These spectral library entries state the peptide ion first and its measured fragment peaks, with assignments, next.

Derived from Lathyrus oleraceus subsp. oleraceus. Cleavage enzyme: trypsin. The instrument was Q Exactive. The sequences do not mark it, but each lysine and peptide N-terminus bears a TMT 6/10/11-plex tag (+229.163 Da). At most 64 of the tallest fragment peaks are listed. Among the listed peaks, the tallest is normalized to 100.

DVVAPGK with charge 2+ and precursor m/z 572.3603
110.071 (Intensität 10)
136.076 (Intensität 2)
141.102 (Intensität 2)
173.150 (Intensität 5)
175.119 (Intensität 3)
175.156 (Intensität 2)
186.153 (Intensität 5)
188.160 (Intensität 4)
228.155 (Intensität 2)
230.170 (Intensität 53) "intact tag"
247.196 (Intensität 2)
248.180 (Intensität 7)
253.250 (Intensität 100)
255.250 (Intensität 87)
257.264 (Intensität 61)
259.265 (Intensität 40)
273.212 (Intensität 8)
278.181 (Intensität 2)
287.192 (Intensität 2)
301.243 (Intensität 4)
313.244 (Intensität 3)
317.202 (Intensität 2) "a_1"
329.238 (Intensität 6)
343.254 (Intensität 2)
344.194 (Intensität 2)
345.197 (Intensität 47) "b_1"
351.311 (Intensität 2)
358.229 (Intensität 6)
359.212 (Intensität 2)
375.234 (Intensität 4)
376.275 (Intensität 19) "y_1"
415.250 (Intensität 4)
416.270 (Intensität 20) "a_2"
428.307 (Intensität 3)
431.246 (Intensität 4)
431.281 (Intensität 4)
433.297 (Intensität 7) "y_2"
441.266 (Intensität 2)
443.281 (Intensität 2)
443.306 (Intensität 2)
444.265 (Intensität 37) "b_2"
447.270 (Intensität 1)
459.276 (Intensität 14)
473.319 (Intensität 3)
475.343 (Intensität 2)
497.328 (Intensität 1)
515.339 (Intensität 11) "a_3"
530.350 (Intensität 59) "y_3"
542.349 (Intensität 2)
543.334 (Intensität 38) "b_3"
544.370 (Intensität 2)
586.379 (Intensität 3) "a_4"
601.387 (Intensität 23) "y_4"
614.371 (Intensität 30) "b_4"
659.356 (Intensität 3)
700.457 (Intensität 7) "y_5"
745.439 (Intensität 3)
751.454 (Intensität 6)
768.445 (Intensität 2) "b_6"
799.524 (Intensität 3) "y_6"
985.587 (Intensität 3)
988.597 (Intensität 5)
989.590 (Intensität 9)
1143.713 (Intensität 36) "prec"
Estimated confidence: 99%

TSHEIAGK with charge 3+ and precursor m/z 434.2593
110.072 (Intensität 39) "immonium H"
111.056 (Intensität 5)
173.150 (Intensität 3)
175.119 (Intensität 1)
179.093 (Intensität 1)
186.153 (Intensität 2)
197.104 (Intensität 2) "int. SH-CO"
197.128 (Intensität 3)
215.139 (Intensität 6)
225.098 (Intensität 1) "int. SH"
230.170 (Intensität 23) "intact tag"
249.155 (Intensität 2)
253.244 (Intensität 48)
255.155 (Intensität 5)
255.250 (Intensität 39)
257.257 (Intensität 27)
259.264 (Intensität 17)
263.153 (Intensität 2)
263.659 (Intensität 2)
269.153 (Intensität 3) "b_3-H2O²⁺"
277.656 (Intensität 1)
287.163 (Intensität 1)
287.191 (Intensität 3)
303.222 (Intensität 5) "a_1"
313.207 (Intensität 1)
319.677 (Intensität 1)
331.217 (Intensität 16) "b_1"
333.674 (Intensität 2) "b_4-H2O²⁺"
346.228 (Intensität 1)
348.245 (Intensität 1)
349.305 (Intensität 1)
373.240 (Intensität 1)
374.224 (Intensität 3)
376.276 (Intensität 11) "y_1"
388.239 (Intensität 2)
390.255 (Intensität 11) "a_2"
400.239 (Intensität 11) "b_2-H2O"
417.269 (Intensität 3)
418.250 (Intensität 52) "b_2"
493.309 (Intensität 1)
503.336 (Intensität 2)
504.335 (Intensität 46) "y_3"
509.304 (Intensität 3)
525.300 (Intensität 1)
527.314 (Intensität 100) "a_3"
537.298 (Intensität 4) "b_3-H2O"
554.307 (Intensität 1)
555.309 (Intensität 66) "b_3"
573.296 (Intensität 1)
617.417 (Intensität 13) "y_4"
656.355 (Intensität 10) "a_4"
684.351 (Intensität 33) "b_4"
728.452 (Intensität 1) "y_5-H2O"
746.461 (Intensität 1) "y_5"
751.430 (Intensität 5)
961.152 (Intensität 1)
1003.638 (Intensität 1)
1044.582 (Intensität 1)
1113.003 (Intensität 1)
Estimated confidence: 99%